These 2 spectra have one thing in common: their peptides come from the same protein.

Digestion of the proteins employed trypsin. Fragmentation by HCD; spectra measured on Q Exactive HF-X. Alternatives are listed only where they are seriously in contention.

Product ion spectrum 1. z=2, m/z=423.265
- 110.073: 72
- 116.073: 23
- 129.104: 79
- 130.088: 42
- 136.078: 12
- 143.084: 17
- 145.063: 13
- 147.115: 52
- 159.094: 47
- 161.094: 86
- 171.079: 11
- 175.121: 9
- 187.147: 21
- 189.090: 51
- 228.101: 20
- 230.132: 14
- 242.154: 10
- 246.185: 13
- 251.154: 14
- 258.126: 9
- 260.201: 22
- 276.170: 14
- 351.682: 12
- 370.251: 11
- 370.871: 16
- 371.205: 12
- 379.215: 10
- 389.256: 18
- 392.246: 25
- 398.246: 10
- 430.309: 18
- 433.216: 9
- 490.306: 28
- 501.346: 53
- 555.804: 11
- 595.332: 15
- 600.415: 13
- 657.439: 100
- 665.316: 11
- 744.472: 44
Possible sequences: {"TSGVAGLLK": "99%"}
Labelled peaks: 129.104 [y1-H2O]; 130.088 [y1-NH3]; 145.063 [internal-SG]; 147.115 [y1]; 161.094 [a2]; 171.079 [b2-H2O]; 189.090 [b2]; 228.101 [b3-H2O]; 242.154 [internal-AGL]; 260.201 [y2]; 430.309 [y4]; 501.346 [y5]; 600.415 [y6]; 657.439 [y7]; 744.472 [y8]

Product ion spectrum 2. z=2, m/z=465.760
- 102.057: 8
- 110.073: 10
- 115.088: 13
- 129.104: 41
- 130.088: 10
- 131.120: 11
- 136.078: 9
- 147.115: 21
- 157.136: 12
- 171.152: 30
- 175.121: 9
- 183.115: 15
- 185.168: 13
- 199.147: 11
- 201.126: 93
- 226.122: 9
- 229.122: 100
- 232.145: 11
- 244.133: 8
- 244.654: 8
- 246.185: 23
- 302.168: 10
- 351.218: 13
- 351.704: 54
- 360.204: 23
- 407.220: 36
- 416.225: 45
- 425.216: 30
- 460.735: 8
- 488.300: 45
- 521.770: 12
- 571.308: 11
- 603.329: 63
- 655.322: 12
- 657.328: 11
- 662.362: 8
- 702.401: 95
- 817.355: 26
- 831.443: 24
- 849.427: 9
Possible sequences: {"VEVDKQGR": "99%"}
Labelled peaks: 102.057 [Imm-E]; 175.121 [y1]; 201.126 [a2]; 229.122 [b2]; 232.145 [y2]; 244.133 [internal-DK]; 244.654 [y4^2+]; 302.168 [y5^2+]; 351.704 [y6^2+]; 360.204 [y3]; 407.220 [y7-H2O^2+]; 416.225 [y7^2+]; 488.300 [y4]; 603.329 [y5]; 702.401 [y6]; 831.443 [y7]

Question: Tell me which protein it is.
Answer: Dihydrolipoyl dehydrogenase (lpdA, A0A1D2LH46, Brochothrix thermosphacta).

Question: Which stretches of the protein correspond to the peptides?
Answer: TSGVAGLLK (100-108), VEVDKQGR (296-303).

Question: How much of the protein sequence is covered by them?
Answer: Covered: 17 of 467 residues = 4%.